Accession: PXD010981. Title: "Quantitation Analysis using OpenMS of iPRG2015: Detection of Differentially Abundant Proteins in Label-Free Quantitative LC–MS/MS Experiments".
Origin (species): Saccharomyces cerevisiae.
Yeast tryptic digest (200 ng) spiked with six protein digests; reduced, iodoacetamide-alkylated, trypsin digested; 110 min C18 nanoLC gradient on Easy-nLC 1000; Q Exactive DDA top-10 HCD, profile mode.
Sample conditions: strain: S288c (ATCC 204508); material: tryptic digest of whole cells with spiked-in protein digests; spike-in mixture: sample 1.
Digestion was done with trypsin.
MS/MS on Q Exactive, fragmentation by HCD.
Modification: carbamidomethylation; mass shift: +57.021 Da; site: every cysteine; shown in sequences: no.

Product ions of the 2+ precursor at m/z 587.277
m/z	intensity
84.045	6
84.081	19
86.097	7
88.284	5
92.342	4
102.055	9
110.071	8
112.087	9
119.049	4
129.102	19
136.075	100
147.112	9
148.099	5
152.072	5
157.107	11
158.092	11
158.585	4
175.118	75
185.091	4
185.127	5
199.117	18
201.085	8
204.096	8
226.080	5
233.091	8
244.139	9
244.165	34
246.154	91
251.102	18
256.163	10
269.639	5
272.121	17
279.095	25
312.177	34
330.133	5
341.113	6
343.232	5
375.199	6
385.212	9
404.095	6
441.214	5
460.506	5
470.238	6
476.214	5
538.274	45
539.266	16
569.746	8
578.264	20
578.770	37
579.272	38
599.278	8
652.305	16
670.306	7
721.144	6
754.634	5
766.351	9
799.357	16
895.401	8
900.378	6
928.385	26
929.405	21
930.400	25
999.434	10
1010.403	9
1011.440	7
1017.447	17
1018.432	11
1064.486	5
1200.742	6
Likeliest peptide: RSPEEAEEAR (confidence 99%)
Modifications: none | Molecular formula: C46H76N16O20 | Explained intensity: 43% | Cleavages seen: 8 of 9 | Source protein: Protein CAJ1 (CAJ1, P39101) | Location: 361-370
Labelled peaks: {"246.154": "y2", "175.118": "y1", "579.272": "precursor-NH3^2+ isotope", "578.770": "precursor-NH3^2+", "928.385": "b8", "930.400": "y8", "578.264": "precursor-H2O^2+", "1017.447": "y9", "652.305": "b6-H2O", "799.357": "b7", "157.107": "y1-H2O", "158.092": "y1-NH3", "999.434": "b9", "112.087": "R-NH3 immonium", "102.055": "E immonium", "244.139": "b2", "599.278": "b5", "670.306": "b6", "470.238": "b4", "84.045": "E-H2O immonium", "375.199": "y3"}